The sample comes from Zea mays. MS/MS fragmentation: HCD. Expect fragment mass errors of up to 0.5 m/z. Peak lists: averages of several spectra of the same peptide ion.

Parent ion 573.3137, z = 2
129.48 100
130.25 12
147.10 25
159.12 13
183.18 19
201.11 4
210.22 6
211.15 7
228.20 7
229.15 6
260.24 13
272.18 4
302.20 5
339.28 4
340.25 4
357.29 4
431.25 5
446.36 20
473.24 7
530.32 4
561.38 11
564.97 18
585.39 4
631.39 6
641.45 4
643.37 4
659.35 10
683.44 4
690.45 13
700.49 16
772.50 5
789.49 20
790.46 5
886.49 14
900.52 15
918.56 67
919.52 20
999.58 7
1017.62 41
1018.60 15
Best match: KVEVEDWLK
Certainty: near certain
Modified residues: none; Molecular formula: C53H84N12O16; Backbone bonds with an ion: 8 of 8; Residues whose order the peaks leave open: none
Matched peaks: 147.10 y1 | 260.24 y2 | 446.36 y3 | 561.38 y4 | 690.45 y5 | 789.49 y6 | 918.56 y7 | 1017.62 y8 | 228.20 b2 | 357.29 b3 | 585.39 b5 | 700.49 b6 | 886.49 b7 | 272.18 y4-H2O²⁺ | 772.50 y6-NH3 | 900.52 y7-H2O | 210.22 b2-H2O | 211.15 b2-NH3 | 339.28 b3-H2O | 340.25 b3-NH3 | 683.44 b6-NH3 | 159.12 imm. W | 790.46 y6 iso1 | 919.52 y7 iso1 | 1018.60 y8 iso1